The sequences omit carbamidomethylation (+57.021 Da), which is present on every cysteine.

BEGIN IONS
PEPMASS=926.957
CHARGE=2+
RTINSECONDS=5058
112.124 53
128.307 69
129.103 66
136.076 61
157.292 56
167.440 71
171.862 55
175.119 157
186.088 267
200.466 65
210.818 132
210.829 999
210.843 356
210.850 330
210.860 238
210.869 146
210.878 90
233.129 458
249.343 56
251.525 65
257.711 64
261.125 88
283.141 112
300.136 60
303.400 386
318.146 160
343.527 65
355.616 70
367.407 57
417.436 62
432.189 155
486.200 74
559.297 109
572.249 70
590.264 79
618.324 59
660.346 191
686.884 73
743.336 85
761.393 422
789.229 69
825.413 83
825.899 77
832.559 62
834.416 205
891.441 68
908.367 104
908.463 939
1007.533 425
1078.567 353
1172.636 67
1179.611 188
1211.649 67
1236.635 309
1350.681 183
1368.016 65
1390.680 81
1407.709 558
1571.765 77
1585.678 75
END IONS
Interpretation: ANPYGNGTAVFTTNGAAAR
Certainty: 0.99
Alternative assignments: none
Elemental formula: C79H121N25O27
Theoretical neutral mass: 1851.8864 Da
Backbone bonds with an ion: 14 of 18
Neutral mass: 1851.899 Da
Peptide ends: one end was not made by the enzyme
Peak identities: 908.463 (y9) | 1407.709 (y15) | 233.129 (int(PY-CO)) | 1007.533 (y10) | 761.393 (y8) | 1078.567 (y11) | 1236.635 (y13) | 186.088 (b2) | 834.416 (y17(2+)) | 660.346 (y7) | 1179.611 (y12) | 1350.681 (y14) | 318.146 (int(PYG)) | 175.119 (y1) | 432.189 (int(NPYG)) | 283.141 (b3) | 559.297 (y6) | 261.125 (int(PY)) | 825.413 (y17-H2O(2+)) | 1390.680 (y15-NH3) | 825.899 (y17-NH3(2+)) | 486.200 (b5-NH3) | 891.441 (y18(2+)) | 136.076 (immonium Y)

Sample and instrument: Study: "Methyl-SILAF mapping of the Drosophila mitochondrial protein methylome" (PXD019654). Biological source: Drosophila melanogaster. The digest was prepared with trypsin. Tandem mass spectra were obtained by HCD.